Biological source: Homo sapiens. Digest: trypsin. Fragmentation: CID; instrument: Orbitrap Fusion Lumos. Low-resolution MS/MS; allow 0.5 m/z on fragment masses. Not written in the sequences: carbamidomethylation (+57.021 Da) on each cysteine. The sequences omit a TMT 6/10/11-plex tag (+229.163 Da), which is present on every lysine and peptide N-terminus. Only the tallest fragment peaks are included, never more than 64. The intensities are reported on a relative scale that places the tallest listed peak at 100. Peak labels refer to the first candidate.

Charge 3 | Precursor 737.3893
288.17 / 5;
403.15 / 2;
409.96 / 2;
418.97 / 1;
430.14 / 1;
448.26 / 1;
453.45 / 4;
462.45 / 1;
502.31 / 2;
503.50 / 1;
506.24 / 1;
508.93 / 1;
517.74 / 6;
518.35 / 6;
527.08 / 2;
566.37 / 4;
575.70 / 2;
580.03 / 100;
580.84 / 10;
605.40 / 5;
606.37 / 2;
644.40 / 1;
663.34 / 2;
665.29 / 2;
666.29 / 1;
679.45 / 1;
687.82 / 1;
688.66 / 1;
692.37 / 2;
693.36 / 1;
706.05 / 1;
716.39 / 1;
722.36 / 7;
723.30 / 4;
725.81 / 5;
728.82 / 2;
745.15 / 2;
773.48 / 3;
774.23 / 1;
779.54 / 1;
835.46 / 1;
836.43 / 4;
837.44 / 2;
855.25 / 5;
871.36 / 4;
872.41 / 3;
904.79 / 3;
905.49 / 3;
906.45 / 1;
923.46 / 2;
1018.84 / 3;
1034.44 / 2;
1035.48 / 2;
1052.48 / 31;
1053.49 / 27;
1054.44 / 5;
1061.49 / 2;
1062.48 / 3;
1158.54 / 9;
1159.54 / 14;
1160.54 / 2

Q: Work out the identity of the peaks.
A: 288.17 -> y2 +IR, 403.15 -> y3 +D, 502.31 -> y4 +V, 722.36 -> y6 +GY, 1061.49 -> y9 +PEL, 1158.54 -> y10 +P, 580.03 -> y10(2+), 605.40 -> b3 +YIV, 692.37 -> b4 +S, 836.43 -> b6 +SG, 923.46 -> b7 +S, 1052.48 -> b8 +E, 773.48 -> b13(2+), 905.49 -> b7-H2O, 566.37 -> b9-H2O(2+), 606.37 -> b3+i, 693.36 -> b4+i, 723.30 -> y6+i, 837.44 -> b6+i, 906.45 -> b7-H2O+i

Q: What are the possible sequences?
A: YIVSSGSEPPELGYVDIR - secure

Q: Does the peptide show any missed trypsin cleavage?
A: Missed cleavages: none.

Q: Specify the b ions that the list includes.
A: b3, b4, b6, b7, b8 and b13.

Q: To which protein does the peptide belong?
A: Protein Jade-1 (JADE1, Q6IE81), residues 115 to 132.

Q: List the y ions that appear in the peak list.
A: y2, y3, y4, y6, y9 and y10.